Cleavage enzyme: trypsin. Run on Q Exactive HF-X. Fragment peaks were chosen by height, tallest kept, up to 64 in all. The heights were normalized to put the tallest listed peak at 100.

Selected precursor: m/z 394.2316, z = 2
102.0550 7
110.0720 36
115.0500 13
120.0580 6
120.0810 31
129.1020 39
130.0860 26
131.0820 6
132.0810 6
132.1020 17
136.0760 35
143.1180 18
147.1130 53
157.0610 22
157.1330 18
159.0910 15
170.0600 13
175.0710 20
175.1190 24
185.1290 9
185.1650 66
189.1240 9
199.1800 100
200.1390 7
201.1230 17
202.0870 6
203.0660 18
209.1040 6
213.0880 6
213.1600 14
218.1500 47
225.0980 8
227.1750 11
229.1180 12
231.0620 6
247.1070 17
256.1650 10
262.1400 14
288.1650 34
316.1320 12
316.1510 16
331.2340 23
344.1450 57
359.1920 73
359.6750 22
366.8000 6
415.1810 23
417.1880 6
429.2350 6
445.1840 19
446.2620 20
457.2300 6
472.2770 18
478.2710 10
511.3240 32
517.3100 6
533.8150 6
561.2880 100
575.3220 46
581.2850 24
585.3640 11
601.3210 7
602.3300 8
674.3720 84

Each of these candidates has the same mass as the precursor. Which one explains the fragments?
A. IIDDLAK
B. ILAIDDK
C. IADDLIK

Chosen: A (IIDDLAK). The b and y ion matches total 8 for A, 5 for B and 4 for C.

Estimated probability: 99%
Identified fragments: 129.1020 y1-H2O+; 130.0860 y1-NH3+; 147.1130 y1+; 199.1800 a2+; 200.1390 y2-H2O+; 201.1230 y2-NH3+; 218.1500 y2+; 227.1750 b2+; 331.2340 y3+; 344.1450 int(IDD); 415.1810 int(DDLA); 429.2350 y4-NH3+; 446.2620 y4+; 457.2300 b4+; 561.2880 y5+; 674.3720 y6+
Another precursor seems to contribute: SDLLPDK/2 at m/z 394.21, with 203.0660 b2+; 262.1400 y2+; 316.1510 b3+; 359.1920 y3+; 472.2770 y4+; 585.3640 y5+